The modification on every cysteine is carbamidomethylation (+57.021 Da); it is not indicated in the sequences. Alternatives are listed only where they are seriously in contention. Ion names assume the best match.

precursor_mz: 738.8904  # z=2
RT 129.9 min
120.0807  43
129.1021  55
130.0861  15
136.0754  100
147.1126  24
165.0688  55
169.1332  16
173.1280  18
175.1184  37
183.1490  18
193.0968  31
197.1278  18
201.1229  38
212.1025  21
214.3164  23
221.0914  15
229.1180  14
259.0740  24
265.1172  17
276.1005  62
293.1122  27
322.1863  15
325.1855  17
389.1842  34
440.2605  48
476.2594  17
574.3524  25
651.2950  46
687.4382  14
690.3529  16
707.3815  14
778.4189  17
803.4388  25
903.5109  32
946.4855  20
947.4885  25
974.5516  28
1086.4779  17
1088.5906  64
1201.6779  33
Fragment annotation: 147.1126 is y1, 574.3524 is y5, 687.4382 is y6, 903.5109 is y8, 974.5516 is y9, 1088.5906 is y10, 1201.6779 is y11, 276.1005 is b2, 389.1842 is b3, 129.1021 is y1-H2O, 130.0861 is y1-NH3, 212.1025 is b2-CH4SO, 259.0740 is b2-NH3, 325.1855 is b3-CH4SO, 1086.4779 is b10-H2O
Top hit: M(ox)QLNASEISNLIK
P(correct): 99%
Other candidates: nothing close
Formula: C62H109N17O22S | Error: +0.6 ppm | Intensity explained: 40% | Precursor neutral mass: 1475.766 Da

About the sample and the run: Conditions of this sample: organism: microbial mat metagenome (Epsilon- and Gammaproteobacteria); material: filamentous microbial biofilm; setting: shallow-water marine gas vent, about 3 m depth; extract: total protein, Laemmli buffer and urea, in-gel trypsin digest; method: label-free nanoLC-MS/MS, C18, Q Exactive HF, data-dependent acquisition. Protease: trypsin.